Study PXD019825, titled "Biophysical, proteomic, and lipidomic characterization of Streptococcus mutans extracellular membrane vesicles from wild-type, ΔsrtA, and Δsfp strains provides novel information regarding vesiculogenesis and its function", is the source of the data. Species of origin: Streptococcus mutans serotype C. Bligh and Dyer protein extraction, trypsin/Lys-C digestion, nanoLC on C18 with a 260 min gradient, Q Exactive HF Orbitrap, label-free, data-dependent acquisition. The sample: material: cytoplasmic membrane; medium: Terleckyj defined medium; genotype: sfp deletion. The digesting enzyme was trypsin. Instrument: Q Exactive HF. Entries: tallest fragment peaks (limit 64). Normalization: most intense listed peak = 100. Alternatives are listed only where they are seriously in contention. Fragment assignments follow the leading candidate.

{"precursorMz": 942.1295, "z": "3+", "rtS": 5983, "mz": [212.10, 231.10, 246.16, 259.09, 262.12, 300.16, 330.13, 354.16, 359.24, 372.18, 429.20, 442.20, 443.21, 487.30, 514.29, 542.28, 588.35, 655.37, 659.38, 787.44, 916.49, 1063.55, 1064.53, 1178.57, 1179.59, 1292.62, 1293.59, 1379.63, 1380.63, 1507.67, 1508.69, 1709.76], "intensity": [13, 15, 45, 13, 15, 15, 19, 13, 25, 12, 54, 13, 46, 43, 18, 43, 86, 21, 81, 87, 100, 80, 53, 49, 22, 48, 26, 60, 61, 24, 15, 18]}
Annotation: 246.16 y2+; 359.24 y3+; 487.30 y4+; 588.35 y5+; 659.38 y6+; 787.44 y7+; 1063.55 y9+; 1178.57 y10+; 1292.62 y11+; 1379.63 y12+; 300.16 b3+; 429.20 b4+; 542.28 b5+; 655.37 b6+; 916.49 b8+; 514.29 a5+; 231.10 internal EE-CO; 259.09 internal EE; 262.12 internal FN; 330.13 internal AEE; 354.16 internal EEI-H2O; 372.18 internal EEI; 443.21 internal AEEI; 1380.63 y12+ iso1
Proposed sequence: VAEEIIFNAQTTGASNDFEQATQLAR
Conf.: confident
Modified residues: none
Precursor error: -0.3 ppm
Intensity explained: 85%
Cleavages seen: 15 of 25
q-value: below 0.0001
Taxon: Streptococcus mutans
Precursor neutral mass: 2823.367 Da
Order taken from the database: V1-E3, F7-N8, A9-A14, F18-E19, A25-R26